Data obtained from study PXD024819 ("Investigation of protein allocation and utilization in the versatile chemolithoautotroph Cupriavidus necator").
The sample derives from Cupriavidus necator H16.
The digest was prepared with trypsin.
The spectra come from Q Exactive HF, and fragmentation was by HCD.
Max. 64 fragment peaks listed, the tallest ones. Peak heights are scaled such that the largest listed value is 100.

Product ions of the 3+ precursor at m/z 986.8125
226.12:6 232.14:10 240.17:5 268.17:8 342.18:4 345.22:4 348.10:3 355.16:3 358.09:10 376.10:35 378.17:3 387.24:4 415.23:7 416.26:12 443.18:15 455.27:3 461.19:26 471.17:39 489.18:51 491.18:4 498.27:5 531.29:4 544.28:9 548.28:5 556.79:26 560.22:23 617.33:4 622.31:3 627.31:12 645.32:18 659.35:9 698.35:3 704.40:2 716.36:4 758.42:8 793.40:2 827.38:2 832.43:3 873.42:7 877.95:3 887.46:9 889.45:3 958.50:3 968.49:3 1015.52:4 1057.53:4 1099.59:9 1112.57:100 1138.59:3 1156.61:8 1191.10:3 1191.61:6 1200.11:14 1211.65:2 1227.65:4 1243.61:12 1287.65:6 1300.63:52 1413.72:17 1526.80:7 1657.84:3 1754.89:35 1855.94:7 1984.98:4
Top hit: C(pyrocam)MTIAPGIFETPMLLGMPQEVQDALGR
Estimated confidence: 0.70
Measured neutral mass: 2957.416 Da
Peak identities:
| m/z | ion |
|---|---|
| 226.12 | internal-PQ |
| 232.14 | y2 |
| 268.17 | internal-PGI |
| 342.18 | internal-PML |
| 345.22 | y3 |
| 348.10 | a3 |
| 355.16 | internal-PQE |
| 358.09 | b3-18 |
| 376.10 | b3 |
| 378.17 | internal-FET |
| 415.23 | internal-PGIF |
| 416.26 | y4 |
| 455.27 | internal-PMLL |
| 461.19 | a4 |
| 471.17 | b4-18 |
| 489.18 | b4 |
| 531.29 | y5 |
| 544.28 | internal-PGIFE |
| 548.28 | y10-17^2+ |
| 556.79 | y10^2+ |
| 560.22 | b5 |
| 622.31 | y11^2+ |
| 645.32 | internal-PGIFET |
| 659.35 | y6 |
| 758.42 | y7 |
| 827.38 | b8 |
| 877.95 | y16^2+ |
| 887.46 | y8 |
| 1015.52 | y9 |
| 1057.53 | y19-18^2+ |
| 1112.57 | y10 |
| 1191.10 | y22-18^2+ |
| 1191.61 | y22-18^2+ 13C |
| 1200.11 | y22^2+ |
| 1243.61 | y11 |
| 1300.63 | y12 |
| 1413.72 | y13 |
| 1526.80 | y14 |
| 1657.84 | y15 |
| 1754.89 | y16 |
| 1855.94 | y17 |
| 1984.98 | y18 |